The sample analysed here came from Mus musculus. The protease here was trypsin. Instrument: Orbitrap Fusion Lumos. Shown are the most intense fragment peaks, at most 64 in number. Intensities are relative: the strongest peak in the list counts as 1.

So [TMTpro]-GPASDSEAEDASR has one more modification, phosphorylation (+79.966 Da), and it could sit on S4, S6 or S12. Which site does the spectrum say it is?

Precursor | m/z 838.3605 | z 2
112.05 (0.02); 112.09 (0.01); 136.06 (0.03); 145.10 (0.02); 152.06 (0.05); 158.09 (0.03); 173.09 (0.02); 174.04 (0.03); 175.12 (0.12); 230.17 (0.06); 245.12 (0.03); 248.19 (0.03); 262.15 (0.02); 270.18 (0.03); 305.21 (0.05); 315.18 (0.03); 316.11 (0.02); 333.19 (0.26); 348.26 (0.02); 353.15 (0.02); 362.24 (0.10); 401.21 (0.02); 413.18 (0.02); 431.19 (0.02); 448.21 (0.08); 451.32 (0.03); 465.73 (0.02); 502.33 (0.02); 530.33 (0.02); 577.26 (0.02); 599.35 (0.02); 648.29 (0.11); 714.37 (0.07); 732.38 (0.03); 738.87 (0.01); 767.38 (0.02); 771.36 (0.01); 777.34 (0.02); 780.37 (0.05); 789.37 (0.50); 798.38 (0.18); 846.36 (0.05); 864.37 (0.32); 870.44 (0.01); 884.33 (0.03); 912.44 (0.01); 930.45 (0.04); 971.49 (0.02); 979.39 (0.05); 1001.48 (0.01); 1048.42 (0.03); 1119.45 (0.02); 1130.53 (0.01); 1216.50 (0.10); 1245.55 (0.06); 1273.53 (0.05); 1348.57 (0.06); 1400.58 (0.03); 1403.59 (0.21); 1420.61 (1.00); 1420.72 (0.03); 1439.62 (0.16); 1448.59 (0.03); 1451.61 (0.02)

The location is S4: [TMTpro]-GPAS[Phospho]DSEAEDASR. Ion(s) y8 at 864.37 and y9 at 979.39: match for S4, no match for S6. Ion evidence (y3 at 333.19, y6 at 648.29 and y8 at 864.37) fits S4, not S12.

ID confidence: 0.98
Fragment matches: 789.37 precursor-H3PO4++, 864.37 y8, 333.19 y3, 175.12 y1, 648.29 y6, 362.24 b1, 1216.50 y12-H3PO4, 448.21 y4, 714.37 b5-H3PO4, 1245.55 b10-H3PO4, 979.39 y9, 305.21 whole tag, 846.36 y8-H2O, 930.45 b7-H3PO4, 1048.42 y10-H3PO4, 158.09 y1-NH3, 315.18 y3-H2O, 245.12 y2-NH3, 262.15 y2, 599.35 b4-H3PO4, 530.33 b3, 316.11 AED internal, 777.34 y7, 577.26 y5, 502.33 a3, 1119.45 y11-H3PO4, 431.19 y4-NH3, 112.09 Imm-R-NH3, 1130.53 b9-H3PO4, 1001.48 b8-H3PO4